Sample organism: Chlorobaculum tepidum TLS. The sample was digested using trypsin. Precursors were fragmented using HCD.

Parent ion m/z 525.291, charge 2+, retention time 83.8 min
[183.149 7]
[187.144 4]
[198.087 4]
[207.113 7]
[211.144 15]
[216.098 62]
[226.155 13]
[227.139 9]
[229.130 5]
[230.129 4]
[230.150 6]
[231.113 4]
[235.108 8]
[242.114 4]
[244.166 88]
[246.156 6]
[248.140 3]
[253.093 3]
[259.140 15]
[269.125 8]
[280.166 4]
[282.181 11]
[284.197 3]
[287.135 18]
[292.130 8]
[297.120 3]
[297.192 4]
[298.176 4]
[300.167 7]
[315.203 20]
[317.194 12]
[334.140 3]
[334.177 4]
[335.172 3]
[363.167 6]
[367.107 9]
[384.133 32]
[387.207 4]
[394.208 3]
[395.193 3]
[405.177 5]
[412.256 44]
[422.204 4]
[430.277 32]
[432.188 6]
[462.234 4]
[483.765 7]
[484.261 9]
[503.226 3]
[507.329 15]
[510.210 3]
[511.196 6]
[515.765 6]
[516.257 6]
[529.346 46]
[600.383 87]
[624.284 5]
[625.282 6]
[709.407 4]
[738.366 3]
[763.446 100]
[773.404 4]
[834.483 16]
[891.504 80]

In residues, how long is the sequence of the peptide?
11 residues in total.

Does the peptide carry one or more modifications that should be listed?
None.

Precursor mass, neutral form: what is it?
In daltons, 1048.567, from (m/z − 1.00728) × 2.

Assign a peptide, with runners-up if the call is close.
1. SAGAYAVLAAR (prob. 99%)

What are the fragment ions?
198.09: b3-H2O
207.11: AY-CO internal
216.10: b3
229.13: y2-NH3
235.11: AY internal
246.16: y2
259.14: a4
269.13: b4-H2O
284.20: AVL internal
287.14: b4
292.13: GAY internal
300.17: y3-NH3
317.19: y3
334.18: YAV internal
363.17: AGAY internal
430.28: y4
432.19: b5-H2O
503.23: b6-H2O
529.35: y5
600.38: y6
763.45: y7
834.48: y8
891.50: y9

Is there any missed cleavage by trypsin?
No site was missed.